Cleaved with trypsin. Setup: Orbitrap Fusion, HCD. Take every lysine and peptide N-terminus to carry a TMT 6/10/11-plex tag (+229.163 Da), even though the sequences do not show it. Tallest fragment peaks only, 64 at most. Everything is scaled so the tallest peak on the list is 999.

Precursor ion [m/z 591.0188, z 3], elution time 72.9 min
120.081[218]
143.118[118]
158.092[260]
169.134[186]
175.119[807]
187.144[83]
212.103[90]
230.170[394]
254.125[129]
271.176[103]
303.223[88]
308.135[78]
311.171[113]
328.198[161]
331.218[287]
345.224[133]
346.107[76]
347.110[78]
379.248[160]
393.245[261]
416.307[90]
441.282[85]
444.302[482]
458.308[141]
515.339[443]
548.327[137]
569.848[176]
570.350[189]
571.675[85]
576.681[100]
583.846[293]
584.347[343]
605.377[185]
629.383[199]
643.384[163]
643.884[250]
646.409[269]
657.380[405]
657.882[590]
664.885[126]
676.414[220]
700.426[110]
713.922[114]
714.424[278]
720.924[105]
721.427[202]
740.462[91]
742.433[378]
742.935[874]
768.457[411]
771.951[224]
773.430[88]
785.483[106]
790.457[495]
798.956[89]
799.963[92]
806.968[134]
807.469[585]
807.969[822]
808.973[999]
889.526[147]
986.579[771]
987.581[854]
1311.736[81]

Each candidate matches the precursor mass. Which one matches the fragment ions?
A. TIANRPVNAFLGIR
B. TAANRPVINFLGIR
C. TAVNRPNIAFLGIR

Answer: A
Count of matched b and y ions: 20 for A, 10 for B and 12 for C.

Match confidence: 90%
Assignments: 987.581 (y9 isotope), 175.119 (y1), 986.579 (y9), 657.882 (b10 2+ isotope), 790.457 (y7), 444.302 (b2), 515.339 (b3), 768.457 (b5-NH3), 657.380 (b10 2+), 230.170 (cleaved tag), 742.433 (b12 2+), 584.347 (b9 2+ isotope), 583.846 (b9 2+), 331.218 (b1), 393.245 (b5 2+), 158.092 (y1-NH3), 676.414 (y6), 120.081 (imm F), 629.383 (b4), 605.377 (y5), 328.198 (y3-NH3), 889.526 (y8), 458.308 (y4), 548.327 (b8 2+), 345.224 (y3), 713.922 (b11 2+), 311.171 (int(PVN)), 785.483 (b5), 720.924 (y13 2+), 271.176 (y2-NH3), 416.307 (a2), 773.430 (y7-NH3), 303.223 (a1), 441.282 (y4-NH3)